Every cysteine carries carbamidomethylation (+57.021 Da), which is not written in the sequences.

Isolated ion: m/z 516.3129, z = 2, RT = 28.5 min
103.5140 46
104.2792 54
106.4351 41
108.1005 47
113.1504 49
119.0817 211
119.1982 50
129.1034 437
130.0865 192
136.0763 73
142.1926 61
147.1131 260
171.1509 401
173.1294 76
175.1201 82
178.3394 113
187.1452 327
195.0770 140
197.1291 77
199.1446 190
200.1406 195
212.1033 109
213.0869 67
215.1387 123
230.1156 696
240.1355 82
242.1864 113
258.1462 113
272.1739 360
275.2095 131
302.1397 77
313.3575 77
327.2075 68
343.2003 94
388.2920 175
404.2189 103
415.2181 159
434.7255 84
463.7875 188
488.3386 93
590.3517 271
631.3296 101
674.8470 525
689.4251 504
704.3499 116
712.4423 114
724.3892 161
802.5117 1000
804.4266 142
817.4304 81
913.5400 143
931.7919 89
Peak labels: 147.11 -> y1 | 275.21 -> y2 | 388.29 -> y3 | 590.35 -> y5 | 689.43 -> y6 | 802.51 -> y7 | 230.12 -> b2 | 343.20 -> b3 | 129.10 -> y1-H2O | 130.09 -> y1-NH3 | 913.54 -> y8-NH3 | 212.10 -> b2-H2O | 213.09 -> b2-NH3
Proposed peptide: TQLVSN[Deamidated]LKK (98%)
Calculated monoisotopic mass: 1030.6023 Da | Precursor error: +8.7 ppm | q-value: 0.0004 | Source protein: Aspartate aminotransferase, mitochondrial (GOT2, P00505) | Protein's organism: Homo sapiens | Observed mass: 1030.611 Da | Order not shown by the fragments: T1-Q2, S5-N6

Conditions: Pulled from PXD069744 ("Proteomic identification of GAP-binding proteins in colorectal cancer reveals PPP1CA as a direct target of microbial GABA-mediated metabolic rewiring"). The sample was obtained from Homo sapiens. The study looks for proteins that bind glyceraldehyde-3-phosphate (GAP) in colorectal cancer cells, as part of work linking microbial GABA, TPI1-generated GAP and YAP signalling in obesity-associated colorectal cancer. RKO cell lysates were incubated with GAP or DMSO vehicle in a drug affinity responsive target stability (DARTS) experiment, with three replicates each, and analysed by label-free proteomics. Experimental condition: strain: RKO; material: cell lysate; health: colorectal cancer; treatment: glyceraldehyde 3-phosphate. Protease: trypsin. These are HCD spectra acquired on Orbitrap Fusion Lumos.